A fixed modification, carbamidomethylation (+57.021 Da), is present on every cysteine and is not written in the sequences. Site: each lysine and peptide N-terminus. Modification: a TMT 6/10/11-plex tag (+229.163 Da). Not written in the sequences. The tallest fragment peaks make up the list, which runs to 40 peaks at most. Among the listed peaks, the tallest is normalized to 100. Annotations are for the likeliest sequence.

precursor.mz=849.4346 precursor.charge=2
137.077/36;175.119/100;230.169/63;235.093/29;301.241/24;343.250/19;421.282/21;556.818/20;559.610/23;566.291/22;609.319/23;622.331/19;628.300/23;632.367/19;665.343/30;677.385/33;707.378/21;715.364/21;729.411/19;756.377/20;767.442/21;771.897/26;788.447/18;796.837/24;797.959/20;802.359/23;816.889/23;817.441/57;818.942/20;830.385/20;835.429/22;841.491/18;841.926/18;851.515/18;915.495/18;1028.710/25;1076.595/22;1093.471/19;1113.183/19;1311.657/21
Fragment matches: y1 +R 175.119 | y4 +DIY 566.291 | b1 +L 343.250 | b6 817.441 | whole tag 230.169
Best match: LSGMQASDIDIYR - very likely
Mods: only the fixed ones
Chemical formula: C70[13C]4H121N18[15N]O24S
Calculated mass: 1696.8657 Da
Mass error: -6.5 ppm
Precursor neutral mass: 1696.855 Da
Residues whose order the peaks leave open: S2-A6, S7-I9, D10-Y12

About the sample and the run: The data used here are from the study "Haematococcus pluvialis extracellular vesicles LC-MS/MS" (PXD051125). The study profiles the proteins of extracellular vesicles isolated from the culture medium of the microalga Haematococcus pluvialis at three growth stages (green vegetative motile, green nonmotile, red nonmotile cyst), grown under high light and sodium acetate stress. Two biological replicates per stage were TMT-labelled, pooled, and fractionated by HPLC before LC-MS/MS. Sample details: organism: Haematococcus pluvialis; material: extracellular vesicles from culture medium; treatment: high light (350 µmol/m2/s) and sodium acetate (45 mM) stress; extract: exosome protein extraction kit, tryptic peptides; method: TMT labelling, HPLC fractionation, LC-MS/MS. The protein sample was treated with trypsin for digestion.